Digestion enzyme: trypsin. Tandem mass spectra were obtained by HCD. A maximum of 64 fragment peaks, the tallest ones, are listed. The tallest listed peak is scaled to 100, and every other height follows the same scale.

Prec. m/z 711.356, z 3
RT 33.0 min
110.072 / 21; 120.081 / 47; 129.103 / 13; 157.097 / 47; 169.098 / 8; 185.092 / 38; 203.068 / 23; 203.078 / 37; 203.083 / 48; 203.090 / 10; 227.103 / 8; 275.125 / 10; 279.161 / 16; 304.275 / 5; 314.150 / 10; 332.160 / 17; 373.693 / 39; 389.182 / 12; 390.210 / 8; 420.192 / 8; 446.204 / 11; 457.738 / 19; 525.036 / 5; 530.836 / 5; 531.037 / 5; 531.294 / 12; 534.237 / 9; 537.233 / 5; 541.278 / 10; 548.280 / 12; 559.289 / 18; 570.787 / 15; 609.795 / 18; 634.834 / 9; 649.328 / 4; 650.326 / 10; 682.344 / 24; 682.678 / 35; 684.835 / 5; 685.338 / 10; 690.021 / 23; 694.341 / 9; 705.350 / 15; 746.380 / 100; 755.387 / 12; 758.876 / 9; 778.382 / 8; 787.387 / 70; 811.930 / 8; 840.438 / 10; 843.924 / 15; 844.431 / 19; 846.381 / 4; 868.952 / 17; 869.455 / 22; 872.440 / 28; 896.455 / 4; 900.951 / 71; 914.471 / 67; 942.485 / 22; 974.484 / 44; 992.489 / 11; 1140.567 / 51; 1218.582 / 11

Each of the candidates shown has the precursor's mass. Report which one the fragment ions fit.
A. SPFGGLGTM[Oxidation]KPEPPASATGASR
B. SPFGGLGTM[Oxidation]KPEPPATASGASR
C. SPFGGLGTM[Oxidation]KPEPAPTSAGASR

Candidate C, SPFGGLGTM[Oxidation]KPEPAPTSAGASR. b and y ions matched to peaks: 21 for A, 22 for B and 24 for C.

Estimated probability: 99%
Annotated peaks: 120.081: F immonium; 157.097: a2; 169.098: internal-PA; 185.092: b2; 227.103: internal-PE; 314.150: b3-H2O; 332.160: b3; 373.693: y8²⁺; 389.182: b4; 390.210: y4; 446.204: b5; 457.738: y10²⁺; 531.294: a6; 541.278: b6-H2O; 548.280: y6; 559.289: b6; 570.787: y12²⁺; 609.795: b12²⁺; 634.834: y13²⁺; 649.328: y7; 682.344: y21³⁺; 682.678: y21³⁺ 13C; 684.835: b14-H2O²⁺; 690.021: parent-CH4SO³⁺; 705.350: parent-H2O³⁺; 746.380: y8; 755.387: y16-CH4SO²⁺; 758.876: y15²⁺; 778.382: y16-H2O²⁺; 787.387: y16²⁺; 811.930: y17-CH4SO²⁺; 840.438: y18-CH4SO²⁺; 843.924: y17²⁺; 844.431: y17²⁺ 13C; 846.381: b9-H2O; 868.952: y19-CH4SO²⁺; 869.455: y19-CH4SO²⁺ 13C; 872.440: y18²⁺; 896.455: y10-H2O; 900.951: y19²⁺; 914.471: y10; 942.485: y20-CH4SO²⁺; 974.484: y20²⁺; 992.489: b10; 1140.567: y12; 1218.582: b12